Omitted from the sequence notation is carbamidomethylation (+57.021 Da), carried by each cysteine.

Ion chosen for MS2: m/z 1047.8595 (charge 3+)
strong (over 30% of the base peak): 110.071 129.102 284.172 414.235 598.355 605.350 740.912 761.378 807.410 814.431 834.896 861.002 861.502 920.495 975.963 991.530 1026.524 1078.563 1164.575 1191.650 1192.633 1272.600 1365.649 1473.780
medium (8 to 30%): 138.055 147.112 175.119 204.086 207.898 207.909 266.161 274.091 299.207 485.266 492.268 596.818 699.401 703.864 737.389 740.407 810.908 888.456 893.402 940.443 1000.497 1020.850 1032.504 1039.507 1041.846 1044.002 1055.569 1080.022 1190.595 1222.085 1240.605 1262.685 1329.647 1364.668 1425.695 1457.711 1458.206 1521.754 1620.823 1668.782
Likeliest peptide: KVADALTN[Deamidated]AVAHVDDM[Oxidation]PNALSALSDLHAHK
Match confidence: 99%
Chemical formula: C134H217N39O46S; Mass error: +0.2 ppm; Explained intensity: 77%; Bond coverage: 22 of 29; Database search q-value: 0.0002; From protein: Hemoglobin subunit alpha (HBA1, P69905); Residues: 62-91; Species: Homo sapiens; Measured neutral mass: 3140.557 Da; Order not fixed by the main ion series: K1-V2, A9-A11, V13-D14, P17-N18, S24-D25, H27-A28
Ion assignments: 110.07 (immonium H) | 129.10 (y1-H2O) | 147.11 (y1) | 266.16 (y2-H2O) | 284.17 (y2) | 299.21 (b3) | 414.24 (b4) | 485.27 (b5) | 492.27 (y4) | 596.82 (b12++) | 598.36 (b6) | 605.35 (y5) | 699.40 (b7) | 703.86 (b14++) | 737.39 (y14++) | 761.38 (b15++) | 807.41 (y7) | 810.91 (y15++) | 814.43 (b8) | 834.90 (b16++) | 920.50 (y8) | 940.44 (b18++) | 975.96 (b19++) | 991.53 (y9) | 1026.52 (precursor-CH4SO+++) | 1032.50 (b20++) | 1041.85 (precursor-H2O+++) | 1044.00 (y19++) | 1055.57 (b11) | 1078.56 (y10) | 1164.58 (y22++) | 1191.65 (y11) | 1192.63 (b12) | 1222.09 (y23++) | 1240.61 (y24-CH4SO++) | 1262.69 (y12) | 1272.60 (y24++) | 1364.67 (y26++) | 1425.70 (y28-CH4SO++) | 1457.71 (y28++) | 1458.21 (y28++ isotope) | 1473.78 (y14) | 1521.75 (b15) | 1620.82 (y15) | 1668.78 (b16)

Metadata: Species sampled: Homo sapiens. Experimental condition: material: right atrium biopsy; clinical group: mitral valve regurgitation; fraction: 4. Proteins were subjected to digestion with trypsin. MS instrument: Q Exactive | fragmentation: HCD.